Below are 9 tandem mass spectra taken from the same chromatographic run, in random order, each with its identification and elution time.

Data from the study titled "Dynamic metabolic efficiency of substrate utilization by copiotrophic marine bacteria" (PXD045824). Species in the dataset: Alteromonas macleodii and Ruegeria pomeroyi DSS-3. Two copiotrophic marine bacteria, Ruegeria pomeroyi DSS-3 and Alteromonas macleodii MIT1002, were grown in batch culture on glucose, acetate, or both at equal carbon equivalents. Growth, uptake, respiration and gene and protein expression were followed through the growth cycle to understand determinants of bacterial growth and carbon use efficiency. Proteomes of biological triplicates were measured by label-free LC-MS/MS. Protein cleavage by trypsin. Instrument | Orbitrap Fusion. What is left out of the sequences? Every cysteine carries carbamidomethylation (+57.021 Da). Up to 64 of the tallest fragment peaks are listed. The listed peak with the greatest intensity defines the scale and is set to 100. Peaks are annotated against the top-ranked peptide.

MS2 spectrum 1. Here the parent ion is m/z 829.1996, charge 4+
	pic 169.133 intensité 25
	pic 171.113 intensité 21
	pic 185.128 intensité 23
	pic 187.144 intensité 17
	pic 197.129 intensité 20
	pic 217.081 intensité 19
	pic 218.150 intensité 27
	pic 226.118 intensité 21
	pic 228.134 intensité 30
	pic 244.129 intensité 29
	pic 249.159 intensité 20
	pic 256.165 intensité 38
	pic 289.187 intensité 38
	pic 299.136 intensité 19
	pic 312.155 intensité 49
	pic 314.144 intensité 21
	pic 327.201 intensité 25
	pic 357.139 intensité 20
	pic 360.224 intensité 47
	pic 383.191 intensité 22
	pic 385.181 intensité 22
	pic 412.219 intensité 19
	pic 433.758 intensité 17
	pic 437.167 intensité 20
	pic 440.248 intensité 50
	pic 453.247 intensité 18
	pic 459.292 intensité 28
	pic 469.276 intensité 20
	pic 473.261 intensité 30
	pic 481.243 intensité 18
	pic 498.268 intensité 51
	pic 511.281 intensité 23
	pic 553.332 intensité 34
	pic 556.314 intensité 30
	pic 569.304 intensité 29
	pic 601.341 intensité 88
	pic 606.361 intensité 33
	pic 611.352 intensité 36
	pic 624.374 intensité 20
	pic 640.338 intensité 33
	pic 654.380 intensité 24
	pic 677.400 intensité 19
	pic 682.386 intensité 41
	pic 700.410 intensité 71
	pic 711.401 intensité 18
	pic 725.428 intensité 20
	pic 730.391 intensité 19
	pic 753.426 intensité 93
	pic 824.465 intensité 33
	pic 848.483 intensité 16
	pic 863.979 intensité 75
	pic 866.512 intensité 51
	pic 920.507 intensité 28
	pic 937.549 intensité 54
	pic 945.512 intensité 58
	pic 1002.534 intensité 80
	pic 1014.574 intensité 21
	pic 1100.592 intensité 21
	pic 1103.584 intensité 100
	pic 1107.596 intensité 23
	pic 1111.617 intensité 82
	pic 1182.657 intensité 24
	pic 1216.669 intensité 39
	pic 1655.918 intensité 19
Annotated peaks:
ion	m/z
y2 +AK	218.150
y3 +A	289.187
y4 +A	360.224
y5 +V	459.292
y6 +F	606.361
y7 +A	677.400
y10 +PGN	945.512
y10++	473.261
y11 +G	1002.534
y12 +T	1103.584
y13 +I	1216.669
y15++ +DK	730.391
y17 +PV	1655.918
y18++ +A	863.979
y23++	1107.596
b2 +IG	171.113
b3 +G	228.134
b6 +AQA	498.268
b7 +I	611.352
b8 +A	682.386
b9 +A	753.426
b10 +L	866.512
b11 +A	937.549
b6-NH3	481.243
a9	725.428
int PV-CO	169.133
int AI	185.128
int PV	197.129
int TD	217.081
int DK	244.129
int AIA	256.165
int PVD	312.155
int GGAQ	314.144
int AIAA	327.201
int APVD	383.191
int YGTD	437.167
int PVDK	440.248
int PVDKI	553.332
int PVDKIT	654.380
Peptide call: IGGAQAIAALAYGTDTIAPVDKITGPGNAFVAAAK
P(correct): 99%
RT (min): 126.6

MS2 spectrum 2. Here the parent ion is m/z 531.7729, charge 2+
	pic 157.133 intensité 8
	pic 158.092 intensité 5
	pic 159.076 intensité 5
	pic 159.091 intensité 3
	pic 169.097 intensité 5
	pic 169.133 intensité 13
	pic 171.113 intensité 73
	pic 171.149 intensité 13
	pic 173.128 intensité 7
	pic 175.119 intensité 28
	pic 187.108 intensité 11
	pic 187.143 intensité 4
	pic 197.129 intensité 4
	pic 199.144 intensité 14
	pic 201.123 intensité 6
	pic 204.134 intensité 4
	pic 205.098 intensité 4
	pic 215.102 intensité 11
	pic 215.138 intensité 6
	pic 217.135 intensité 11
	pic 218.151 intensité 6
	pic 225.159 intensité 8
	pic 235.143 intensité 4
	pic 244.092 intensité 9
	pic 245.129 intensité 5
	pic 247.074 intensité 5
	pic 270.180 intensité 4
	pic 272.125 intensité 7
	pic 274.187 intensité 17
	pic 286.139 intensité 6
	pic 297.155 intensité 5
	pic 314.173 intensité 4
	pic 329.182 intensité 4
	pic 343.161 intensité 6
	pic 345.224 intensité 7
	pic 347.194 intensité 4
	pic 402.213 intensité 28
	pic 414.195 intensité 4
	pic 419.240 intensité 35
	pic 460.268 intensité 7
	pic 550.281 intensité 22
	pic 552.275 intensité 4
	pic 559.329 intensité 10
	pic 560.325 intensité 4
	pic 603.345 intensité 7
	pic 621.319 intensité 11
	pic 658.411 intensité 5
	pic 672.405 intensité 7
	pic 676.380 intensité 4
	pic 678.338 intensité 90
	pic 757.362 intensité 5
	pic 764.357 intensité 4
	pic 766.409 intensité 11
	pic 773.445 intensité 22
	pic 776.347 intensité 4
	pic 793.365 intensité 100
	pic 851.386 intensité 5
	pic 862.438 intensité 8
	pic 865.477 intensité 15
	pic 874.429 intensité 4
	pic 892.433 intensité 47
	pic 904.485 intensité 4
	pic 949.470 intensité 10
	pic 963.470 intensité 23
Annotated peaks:
ion	m/z
y1 +R	175.119
y3 +PF	419.240
y4 +M	550.281
y5 +A	621.319
y6 +G	678.338
y7 +D	793.365
y8 +V	892.433
y9 +A	963.470
b2 +VA	171.113
b3 +V	270.180
y1-NH3	158.092
y3-NH3	402.213
y8-H2O	874.429
int VD-CO	187.108
int VD	215.102
int PF-CO	217.135
int DGA	244.092
int PF	245.129
int VDG	272.125
int AVD	286.139
int AVDG	343.161
Peptide call: VAVDGAMPFR
P(correct): 99%
RT (min): 76.9

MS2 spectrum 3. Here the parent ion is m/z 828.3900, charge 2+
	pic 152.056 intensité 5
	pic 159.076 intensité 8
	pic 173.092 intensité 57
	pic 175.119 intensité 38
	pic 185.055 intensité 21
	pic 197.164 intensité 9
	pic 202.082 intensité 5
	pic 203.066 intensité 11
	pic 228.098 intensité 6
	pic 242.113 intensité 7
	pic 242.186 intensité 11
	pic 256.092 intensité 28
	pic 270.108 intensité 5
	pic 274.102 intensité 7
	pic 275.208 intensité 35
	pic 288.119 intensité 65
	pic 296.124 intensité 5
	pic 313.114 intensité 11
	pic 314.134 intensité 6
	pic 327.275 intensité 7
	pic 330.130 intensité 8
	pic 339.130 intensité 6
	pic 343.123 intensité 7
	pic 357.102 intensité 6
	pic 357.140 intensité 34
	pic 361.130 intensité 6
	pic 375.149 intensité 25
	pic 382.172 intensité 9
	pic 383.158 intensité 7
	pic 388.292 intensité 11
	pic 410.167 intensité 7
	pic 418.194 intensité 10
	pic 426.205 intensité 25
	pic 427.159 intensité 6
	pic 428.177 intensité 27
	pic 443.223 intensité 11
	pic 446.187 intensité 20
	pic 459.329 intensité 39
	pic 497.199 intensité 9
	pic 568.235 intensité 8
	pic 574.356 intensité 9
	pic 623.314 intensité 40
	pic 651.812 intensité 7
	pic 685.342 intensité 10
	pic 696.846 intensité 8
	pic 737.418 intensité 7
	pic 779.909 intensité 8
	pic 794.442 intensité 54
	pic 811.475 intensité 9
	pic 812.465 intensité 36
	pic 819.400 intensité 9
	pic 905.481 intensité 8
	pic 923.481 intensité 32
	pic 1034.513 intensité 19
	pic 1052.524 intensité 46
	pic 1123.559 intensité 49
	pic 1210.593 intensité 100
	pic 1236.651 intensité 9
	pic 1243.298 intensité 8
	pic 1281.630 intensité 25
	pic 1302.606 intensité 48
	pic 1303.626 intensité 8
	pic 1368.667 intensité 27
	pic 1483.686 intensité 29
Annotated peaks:
ion	m/z
y2 +KK	275.208
y3 +L	388.292
y4 +A	459.329
y5 +D	574.356
y6 +Y	737.418
y7 +G	794.442
y8 +E	923.481
y9 +E	1052.524
y10 +A	1123.559
y11 +S	1210.593
y12 +A	1281.630
y13 +S	1368.667
y14 +D	1483.686
b2 +TA	173.092
b3 +D	288.119
b4 +S	375.149
b5 +A	446.187
y9-H2O	1034.513
b3-H2O	270.108
b4-H2O	357.140
b5-H2O	428.177
a5	418.194
int SA	159.076
int DS-H2O	185.055
int DS	203.066
int LK	242.186
int ADS-H2O	256.092
int ADS	274.102
int AEE	330.130
Peptide call: TADSASAEEGYDALKK
P(correct): 99%
RT (min): 55.6

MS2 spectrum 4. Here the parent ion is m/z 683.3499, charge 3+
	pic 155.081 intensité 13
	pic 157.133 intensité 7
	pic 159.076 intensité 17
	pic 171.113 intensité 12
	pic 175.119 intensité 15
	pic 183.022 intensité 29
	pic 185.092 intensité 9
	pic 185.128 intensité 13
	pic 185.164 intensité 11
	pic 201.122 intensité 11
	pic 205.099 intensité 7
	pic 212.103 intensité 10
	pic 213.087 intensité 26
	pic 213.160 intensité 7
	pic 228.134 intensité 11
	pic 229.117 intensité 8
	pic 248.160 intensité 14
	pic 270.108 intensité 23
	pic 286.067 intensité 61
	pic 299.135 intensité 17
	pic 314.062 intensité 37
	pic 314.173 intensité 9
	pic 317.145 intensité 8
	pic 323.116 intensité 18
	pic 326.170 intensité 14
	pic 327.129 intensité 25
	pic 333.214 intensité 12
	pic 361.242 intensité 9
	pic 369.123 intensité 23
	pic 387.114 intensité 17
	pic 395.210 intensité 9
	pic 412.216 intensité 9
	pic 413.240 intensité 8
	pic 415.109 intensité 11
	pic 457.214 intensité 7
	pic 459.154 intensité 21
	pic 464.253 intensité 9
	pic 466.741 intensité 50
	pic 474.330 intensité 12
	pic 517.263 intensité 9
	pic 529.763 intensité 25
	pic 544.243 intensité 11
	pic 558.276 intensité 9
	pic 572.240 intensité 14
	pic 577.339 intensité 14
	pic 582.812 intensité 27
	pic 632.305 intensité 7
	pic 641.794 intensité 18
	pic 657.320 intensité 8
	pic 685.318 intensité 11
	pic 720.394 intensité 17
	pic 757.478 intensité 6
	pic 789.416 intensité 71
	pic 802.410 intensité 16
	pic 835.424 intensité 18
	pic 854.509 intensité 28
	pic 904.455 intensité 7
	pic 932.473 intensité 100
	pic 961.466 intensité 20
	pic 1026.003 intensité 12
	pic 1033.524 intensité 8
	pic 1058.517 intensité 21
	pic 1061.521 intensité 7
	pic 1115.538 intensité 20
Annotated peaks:
ion	m/z
y3 +SVK	333.214
y4 +M	464.253
y5 +L	577.339
y7 +PD	789.416
y7++	395.210
y9 +GD	961.466
y10 +P	1058.517
y10++	529.763
y11 +G	1115.538
y11++	558.276
b2 +SA	159.076
b4 +GT	317.145
b4-H2O	299.135
b5-H2O	412.216
b7-H2O	632.305
b9-H2O	802.410
int GPG	212.103
int GLG	228.134
int PGD	270.108
int PDL	326.170
int GPGD	327.129
int PDLM	457.214
int PDLMS	544.243
Peptide call: SAGTIYGLGLGPGDPDLMSVK
P(correct): 99%
RT (min): 113.4

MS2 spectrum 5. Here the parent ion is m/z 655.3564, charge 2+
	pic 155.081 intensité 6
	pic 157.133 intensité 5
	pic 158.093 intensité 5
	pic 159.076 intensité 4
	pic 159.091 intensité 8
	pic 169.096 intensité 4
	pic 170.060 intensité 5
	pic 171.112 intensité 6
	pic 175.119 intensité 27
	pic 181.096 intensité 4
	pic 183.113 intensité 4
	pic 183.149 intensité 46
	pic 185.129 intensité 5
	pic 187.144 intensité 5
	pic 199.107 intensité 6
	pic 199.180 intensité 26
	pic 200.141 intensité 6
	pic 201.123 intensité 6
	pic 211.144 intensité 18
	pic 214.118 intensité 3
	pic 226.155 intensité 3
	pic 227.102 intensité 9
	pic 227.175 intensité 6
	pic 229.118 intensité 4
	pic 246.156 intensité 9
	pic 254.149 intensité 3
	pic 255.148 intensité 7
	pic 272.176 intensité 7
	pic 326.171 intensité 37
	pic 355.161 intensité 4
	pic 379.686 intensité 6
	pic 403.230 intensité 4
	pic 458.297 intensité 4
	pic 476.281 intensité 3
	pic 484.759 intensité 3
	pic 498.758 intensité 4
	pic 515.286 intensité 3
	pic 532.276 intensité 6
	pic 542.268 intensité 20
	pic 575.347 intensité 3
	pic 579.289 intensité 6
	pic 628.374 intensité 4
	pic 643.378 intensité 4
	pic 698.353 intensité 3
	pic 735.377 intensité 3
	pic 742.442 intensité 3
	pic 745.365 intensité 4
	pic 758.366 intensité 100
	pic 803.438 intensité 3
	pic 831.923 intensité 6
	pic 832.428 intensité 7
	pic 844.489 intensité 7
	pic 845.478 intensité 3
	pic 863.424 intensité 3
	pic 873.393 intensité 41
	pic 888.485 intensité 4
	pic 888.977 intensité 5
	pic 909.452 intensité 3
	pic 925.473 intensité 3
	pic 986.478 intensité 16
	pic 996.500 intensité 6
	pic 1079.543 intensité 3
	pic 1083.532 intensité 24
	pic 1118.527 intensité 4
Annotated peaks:
ion	m/z
y1 +R	175.119
y3 +LD	403.230
y4 +E	532.276
y6 +PE	758.366
y6++	379.686
y7 +D	873.393
y8 +L	986.478
y9 +P	1083.532
y9++	542.268
b2 +LI	227.175
y1-NH3	158.093
a2	199.180
int IP-CO	183.149
int PE-CO	199.107
int LD-CO	201.123
int IP	211.144
int PE	227.102
int LD	229.118
int PLD	326.171
Peptide call: LIPLDPEELDR
P(correct): 90%
RT (min): 97.5

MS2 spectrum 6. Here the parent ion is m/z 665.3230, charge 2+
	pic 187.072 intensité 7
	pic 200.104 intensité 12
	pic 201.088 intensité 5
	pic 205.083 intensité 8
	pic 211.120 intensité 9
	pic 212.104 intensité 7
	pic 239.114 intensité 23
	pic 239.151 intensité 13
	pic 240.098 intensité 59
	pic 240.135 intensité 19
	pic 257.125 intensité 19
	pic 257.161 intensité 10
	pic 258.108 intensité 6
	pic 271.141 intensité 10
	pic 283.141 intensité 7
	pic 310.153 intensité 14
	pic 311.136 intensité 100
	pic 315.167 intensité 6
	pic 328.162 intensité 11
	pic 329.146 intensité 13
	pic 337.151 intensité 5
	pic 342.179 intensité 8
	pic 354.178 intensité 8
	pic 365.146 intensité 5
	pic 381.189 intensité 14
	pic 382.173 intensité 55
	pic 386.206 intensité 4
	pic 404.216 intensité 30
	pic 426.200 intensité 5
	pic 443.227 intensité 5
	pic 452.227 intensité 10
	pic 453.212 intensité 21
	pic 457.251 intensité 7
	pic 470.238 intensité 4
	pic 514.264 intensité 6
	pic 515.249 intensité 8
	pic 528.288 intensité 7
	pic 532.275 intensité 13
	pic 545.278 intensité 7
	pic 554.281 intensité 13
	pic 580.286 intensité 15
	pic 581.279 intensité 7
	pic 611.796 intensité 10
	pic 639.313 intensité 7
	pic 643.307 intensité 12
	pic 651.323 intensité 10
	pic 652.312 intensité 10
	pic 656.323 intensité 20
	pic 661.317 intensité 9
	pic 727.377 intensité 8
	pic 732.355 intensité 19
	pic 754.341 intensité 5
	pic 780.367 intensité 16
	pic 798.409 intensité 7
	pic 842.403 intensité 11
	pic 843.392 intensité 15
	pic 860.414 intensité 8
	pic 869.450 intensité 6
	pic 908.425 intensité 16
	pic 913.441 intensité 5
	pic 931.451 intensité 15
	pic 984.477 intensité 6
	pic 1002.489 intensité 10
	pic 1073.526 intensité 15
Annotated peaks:
ion	m/z
y2 +DA	205.083
y4 +KA	404.216
y5 +Q	532.275
y6 +E	661.317
y7 +A	732.355
y8 +Q	860.414
y9 +A	931.451
y10 +A	1002.489
y11 +A	1073.526
b2 +QQ	257.125
b3 +A	328.162
b5 +AA	470.238
y2-H2O	187.072
y3-H2O	258.108
y4-H2O	386.206
y5-H2O	514.264
y5-NH3	515.249
y6-H2O	643.307
y8-H2O	842.403
y8-NH3	843.392
y9-H2O	913.441
y10-H2O	984.477
b2-H2O	239.114
b2-NH3	240.098
b3-H2O	310.153
b3-NH3	311.136
b4-H2O	381.189
b4-NH3	382.173
b5-H2O	452.227
b5-NH3	453.212
b6-H2O	580.286
b7-H2O	651.323
b7-NH3	652.312
b8-H2O	780.367
b9-H2O	908.425
b11-H2O++	554.281
b12-H2O++	611.796
precursor-H2O++	656.323
int QA	200.104
int AE	201.088
int QK	257.161
int QAA	271.141
int KAD	315.167
int QAE	329.146
int QAAA	342.179
int QKAD	443.227
Peptide call: QQAAAQAEQKADA
P(correct): 99%
RT (min): 33.9

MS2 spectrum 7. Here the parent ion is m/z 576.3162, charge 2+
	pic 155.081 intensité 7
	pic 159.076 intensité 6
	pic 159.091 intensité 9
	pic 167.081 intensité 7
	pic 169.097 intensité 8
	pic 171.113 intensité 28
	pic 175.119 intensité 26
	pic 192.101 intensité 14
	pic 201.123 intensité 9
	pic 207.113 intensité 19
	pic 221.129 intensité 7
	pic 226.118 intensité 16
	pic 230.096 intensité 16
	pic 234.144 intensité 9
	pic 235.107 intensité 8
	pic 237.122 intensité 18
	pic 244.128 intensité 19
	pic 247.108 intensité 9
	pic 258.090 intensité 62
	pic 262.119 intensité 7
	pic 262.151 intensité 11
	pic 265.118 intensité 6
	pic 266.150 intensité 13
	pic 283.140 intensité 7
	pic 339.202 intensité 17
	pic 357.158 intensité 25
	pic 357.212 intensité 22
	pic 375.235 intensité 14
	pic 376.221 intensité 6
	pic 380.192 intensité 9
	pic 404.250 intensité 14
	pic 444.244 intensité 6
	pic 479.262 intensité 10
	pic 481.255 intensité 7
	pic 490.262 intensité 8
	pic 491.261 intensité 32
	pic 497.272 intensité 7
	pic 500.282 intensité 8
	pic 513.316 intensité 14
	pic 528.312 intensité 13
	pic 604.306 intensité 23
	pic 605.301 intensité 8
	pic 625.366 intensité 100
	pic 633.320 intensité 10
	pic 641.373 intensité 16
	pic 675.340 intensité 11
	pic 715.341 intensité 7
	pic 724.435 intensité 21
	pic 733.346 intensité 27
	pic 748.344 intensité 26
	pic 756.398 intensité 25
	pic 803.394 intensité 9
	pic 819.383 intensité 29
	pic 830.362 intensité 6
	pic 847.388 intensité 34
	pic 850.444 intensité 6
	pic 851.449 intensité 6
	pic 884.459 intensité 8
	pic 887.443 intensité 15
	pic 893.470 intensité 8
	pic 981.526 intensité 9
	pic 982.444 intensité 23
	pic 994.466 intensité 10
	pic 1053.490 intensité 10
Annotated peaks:
ion	m/z
y5	528.312
y6 +P	625.366
y7 +V	724.435
y8 +C	884.459
y9 +P	981.526
y9++	491.261
b2 +AV	171.113
y3-NH3	357.212
int PGQ	283.140
int VPC	357.158
int PPGQ	380.192
int PPGQV	479.262
Peptide call: AVPCVPPGQVK
P(correct): 99%
RT (min): 55.5

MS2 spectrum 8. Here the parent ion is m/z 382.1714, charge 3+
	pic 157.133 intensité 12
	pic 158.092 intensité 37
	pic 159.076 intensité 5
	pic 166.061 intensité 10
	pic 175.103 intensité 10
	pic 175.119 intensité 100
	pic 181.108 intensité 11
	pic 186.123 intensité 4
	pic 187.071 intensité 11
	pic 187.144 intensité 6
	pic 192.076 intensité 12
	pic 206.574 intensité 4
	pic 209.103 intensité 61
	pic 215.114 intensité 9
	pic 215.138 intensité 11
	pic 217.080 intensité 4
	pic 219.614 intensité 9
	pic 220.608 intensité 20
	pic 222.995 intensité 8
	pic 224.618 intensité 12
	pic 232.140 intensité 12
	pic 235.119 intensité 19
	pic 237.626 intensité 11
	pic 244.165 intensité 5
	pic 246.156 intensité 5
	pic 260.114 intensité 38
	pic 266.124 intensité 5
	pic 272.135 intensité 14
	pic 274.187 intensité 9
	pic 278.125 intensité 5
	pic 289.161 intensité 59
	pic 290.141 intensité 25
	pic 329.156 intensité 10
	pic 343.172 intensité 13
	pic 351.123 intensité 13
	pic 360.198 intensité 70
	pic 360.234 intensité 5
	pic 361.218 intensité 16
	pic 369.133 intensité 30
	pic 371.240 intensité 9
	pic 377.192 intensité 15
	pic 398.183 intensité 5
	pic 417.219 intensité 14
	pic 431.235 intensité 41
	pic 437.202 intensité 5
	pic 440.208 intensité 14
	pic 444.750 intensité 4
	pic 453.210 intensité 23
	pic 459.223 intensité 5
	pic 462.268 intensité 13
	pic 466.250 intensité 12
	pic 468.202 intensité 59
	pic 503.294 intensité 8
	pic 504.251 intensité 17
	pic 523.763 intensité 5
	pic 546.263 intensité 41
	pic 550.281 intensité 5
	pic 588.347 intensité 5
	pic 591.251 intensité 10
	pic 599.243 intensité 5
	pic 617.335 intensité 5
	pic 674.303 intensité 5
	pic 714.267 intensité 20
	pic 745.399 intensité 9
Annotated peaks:
ion	m/z
y1 +R	175.119
y2 +G	232.140
y3 +G	289.161
y4 +A	360.198
y5 +A	431.235
y6 +D	546.263
b2 +HA	209.103
b3 +C	369.133
b4 +V	468.202
b5 +M	599.243
b6 +D	714.267
y1-NH3	158.092
y2-NH3	215.114
y3-NH3	272.135
y4-NH3	343.172
b3-H2O	351.123
a2	181.108
a4	440.208
int DA-CO	159.076
int DA	187.071
Peptide call: HACVMDAAGGR
P(correct): 99%
RT (min): 37.1

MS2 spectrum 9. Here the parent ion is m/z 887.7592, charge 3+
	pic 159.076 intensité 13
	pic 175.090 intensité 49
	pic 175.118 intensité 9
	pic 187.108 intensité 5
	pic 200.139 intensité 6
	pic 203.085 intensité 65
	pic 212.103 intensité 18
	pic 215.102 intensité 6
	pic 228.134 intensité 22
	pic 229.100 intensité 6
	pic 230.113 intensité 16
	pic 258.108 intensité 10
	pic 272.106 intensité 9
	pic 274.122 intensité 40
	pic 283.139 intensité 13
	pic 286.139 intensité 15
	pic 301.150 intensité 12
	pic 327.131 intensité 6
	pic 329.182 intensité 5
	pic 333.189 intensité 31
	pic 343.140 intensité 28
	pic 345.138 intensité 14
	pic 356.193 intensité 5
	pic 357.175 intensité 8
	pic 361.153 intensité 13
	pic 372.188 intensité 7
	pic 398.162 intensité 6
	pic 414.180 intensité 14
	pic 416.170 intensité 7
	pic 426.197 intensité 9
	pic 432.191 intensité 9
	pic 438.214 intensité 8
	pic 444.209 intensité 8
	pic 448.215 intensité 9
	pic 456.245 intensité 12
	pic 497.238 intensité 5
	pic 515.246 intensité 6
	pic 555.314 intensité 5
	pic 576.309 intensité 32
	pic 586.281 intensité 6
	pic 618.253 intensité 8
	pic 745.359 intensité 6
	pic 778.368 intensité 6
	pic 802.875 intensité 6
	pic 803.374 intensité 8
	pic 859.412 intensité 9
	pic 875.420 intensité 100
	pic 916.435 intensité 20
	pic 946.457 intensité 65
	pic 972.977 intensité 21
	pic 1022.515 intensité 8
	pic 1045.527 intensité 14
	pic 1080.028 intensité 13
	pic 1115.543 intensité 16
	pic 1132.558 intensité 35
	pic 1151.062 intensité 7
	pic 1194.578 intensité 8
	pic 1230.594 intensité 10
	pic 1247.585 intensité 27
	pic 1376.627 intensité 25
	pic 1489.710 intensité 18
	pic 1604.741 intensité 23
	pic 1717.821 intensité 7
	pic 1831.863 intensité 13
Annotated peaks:
ion	m/z
y1 +R	175.118
y3 +SA	333.189
y4 +D	448.215
y5 +K	576.309
y7 +SD	778.368
y8 +P	875.420
y8++	438.214
y9 +A	946.457
y10 +V	1045.527
y11 +S	1132.558
y12 +D	1247.585
y13 +E	1376.627
y14 +L	1489.710
y14++	745.359
y15 +D	1604.741
y15++	802.875
y16 +L	1717.821
y16++	859.412
y17 +N	1831.863
y17++	916.435
y18++ +I	972.977
y19++ +V	1022.515
y20++ +D	1080.028
y21++ +A	1115.543
y22++ +A	1151.062
y23++ +S	1194.578
b2 +MA	203.085
b3 +A	274.122
b4 +S	361.153
b5 +A	432.191
b7 +AD	618.253
b4-H2O	343.140
b5-H2O	414.180
a2	175.090
int AS	159.076
int SV	187.108
int IN-CO	200.139
int AAS-H2O	212.103
int DV	215.102
int IN	228.134
int AAS	230.113
int AAD	258.108
int ADV	286.139
int AASA	301.150
int SAAD	345.138
int AADV	357.175
int INLD	456.245
y15++ isotope	803.374
Peptide call: MAASAADVINLDLEDSVAPSDKDSAR
P(correct): 99%
RT (min): 103.5